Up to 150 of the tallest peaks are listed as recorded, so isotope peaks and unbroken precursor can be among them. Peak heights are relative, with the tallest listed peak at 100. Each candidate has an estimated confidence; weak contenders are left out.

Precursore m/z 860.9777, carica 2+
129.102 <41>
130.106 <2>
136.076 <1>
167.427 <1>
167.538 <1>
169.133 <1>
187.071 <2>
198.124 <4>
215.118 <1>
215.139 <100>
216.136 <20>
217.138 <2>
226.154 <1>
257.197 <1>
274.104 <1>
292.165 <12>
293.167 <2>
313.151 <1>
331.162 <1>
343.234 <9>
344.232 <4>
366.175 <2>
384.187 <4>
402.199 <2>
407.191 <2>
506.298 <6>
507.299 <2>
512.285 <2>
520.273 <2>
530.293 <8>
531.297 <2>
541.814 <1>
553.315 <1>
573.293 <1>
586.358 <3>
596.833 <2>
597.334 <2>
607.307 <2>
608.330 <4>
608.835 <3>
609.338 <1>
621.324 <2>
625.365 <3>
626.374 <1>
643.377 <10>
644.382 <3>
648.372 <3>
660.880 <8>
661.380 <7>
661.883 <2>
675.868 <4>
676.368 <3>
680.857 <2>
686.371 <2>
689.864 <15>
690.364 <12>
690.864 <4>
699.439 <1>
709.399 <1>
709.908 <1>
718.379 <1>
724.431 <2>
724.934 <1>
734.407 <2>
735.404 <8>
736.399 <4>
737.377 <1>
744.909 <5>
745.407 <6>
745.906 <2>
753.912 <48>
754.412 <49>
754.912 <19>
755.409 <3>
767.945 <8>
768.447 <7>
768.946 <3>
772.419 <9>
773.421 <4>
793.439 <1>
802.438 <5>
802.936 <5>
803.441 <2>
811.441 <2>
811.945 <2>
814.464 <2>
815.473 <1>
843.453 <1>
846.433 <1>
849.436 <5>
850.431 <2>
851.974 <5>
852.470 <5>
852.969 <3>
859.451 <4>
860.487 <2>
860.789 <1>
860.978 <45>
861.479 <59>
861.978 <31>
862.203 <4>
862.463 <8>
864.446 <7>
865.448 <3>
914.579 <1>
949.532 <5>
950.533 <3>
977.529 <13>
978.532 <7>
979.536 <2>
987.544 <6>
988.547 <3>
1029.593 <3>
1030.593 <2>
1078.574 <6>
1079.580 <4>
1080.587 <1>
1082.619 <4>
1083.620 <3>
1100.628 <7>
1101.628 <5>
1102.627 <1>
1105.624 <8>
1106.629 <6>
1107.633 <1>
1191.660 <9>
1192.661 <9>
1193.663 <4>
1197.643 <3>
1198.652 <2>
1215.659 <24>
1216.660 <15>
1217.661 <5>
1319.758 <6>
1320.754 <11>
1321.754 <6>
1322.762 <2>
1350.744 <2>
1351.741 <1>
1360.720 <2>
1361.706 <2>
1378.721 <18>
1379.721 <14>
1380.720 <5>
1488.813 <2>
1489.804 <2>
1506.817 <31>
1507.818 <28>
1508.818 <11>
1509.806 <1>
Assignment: ADSKKLESKLDYKPV - 0.99
Modified residues: none
Formula: C77H129N19O25
Calculated monoisotopic mass: 1719.9407 Da
Precursor error: +0.1 ppm
Explained intensity: 77%
Backbone bonds with an ion: 12 of 14
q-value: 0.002
Peak labels: immonium Y (136.076), b2+ (187.071), int. SK-H2O (198.124), y2+ (215.139), int. SK (216.136), int. SK isotope (217.138), int. KP (226.154), int. KK (257.197), b3+ (274.104), int. YK (292.165), int. YK isotope (293.167), int. DSK-H2O (313.151), int. DSK (331.162), y3+ (343.234), b4-H2O+ (384.187), b4+ (402.199), int. DYK (407.191), y4+ (506.298), y4+ isotope (507.299), b5-H2O+ (512.285), int. KLDY (520.273), b5+ (530.293), b5+ isotope (531.297), b10-H2O++ (541.814), b11++ (608.330), b11++ isotope (608.835), b11++ 2nd isotope (609.338), y5+ (621.324), b6-H2O+ (625.365), b6+ (643.377), b6+ isotope (644.382), b12-H2O++ (680.857), b12++ (689.864), b12++ isotope (690.364), b12++ 2nd isotope (690.864), y12++ (724.431), y12++ isotope (724.934), y6+ (734.407), b13-H2O++ (744.909), b13-H2O++ isotope (745.407), b13-H2O++ 2nd isotope (745.906), b13++ (753.912), b7-H2O+ (754.412), b7-H2O+ isotope (755.409), y13++ (767.945), y13++ isotope (768.447), y13++ 2nd isotope (768.946), b7+ (772.419), b7+ isotope (773.421), b14-H2O++ (793.439), b14++ (802.438), b14++ isotope (802.936), b14++ 2nd isotope (803.441), precursor-H2O++ (851.974), precursor-H2O++ isotope (852.470), precursor-H2O++ 2nd isotope (852.969), precursor++ (860.978), precursor++ isotope (861.479), precursor++ 2nd isotope (861.978), y8+ (949.532), y8+ isotope (950.533), b9+ (987.544), b9+ isotope (988.547), y9+ (1078.574), y9+ isotope (1079.580), y9+ 2nd isotope (1080.587), b10-H2O+ (1082.619), b10-H2O+ isotope (1083.620), b10+ (1100.628), b10+ isotope (1101.628), b10+ 2nd isotope (1102.627), y10+ (1191.660), y10+ isotope (1192.661), y10+ 2nd isotope (1193.663), b11-H2O+ (1197.643), b11-H2O+ isotope (1198.652), b11+ (1215.659), b11+ isotope (1216.660), b11+ 2nd isotope (1217.661), y11+ (1319.758), b12-H2O+ (1360.720), b12-NH3+ (1361.706), b12+ (1378.721), b12+ isotope (1379.721), b12+ 2nd isotope (1380.720), b13-H2O+ (1488.813), b13-H2O+ isotope (1489.804), b13+ (1506.817), b13+ isotope (1507.818), b13+ 2nd isotope (1508.818)

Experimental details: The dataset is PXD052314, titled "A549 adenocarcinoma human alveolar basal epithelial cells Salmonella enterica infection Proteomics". Species listed for the study: Escherichia coli and Homo sapiens. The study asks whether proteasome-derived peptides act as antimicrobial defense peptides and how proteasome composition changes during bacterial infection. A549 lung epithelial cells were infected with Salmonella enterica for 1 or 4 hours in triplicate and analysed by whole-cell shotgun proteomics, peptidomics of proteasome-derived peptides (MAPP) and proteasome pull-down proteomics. Experimental condition: strain: A549; material: cells. The peptides were not produced by a protease digestion step. Acquired on Orbitrap Exploris 480 with HCD.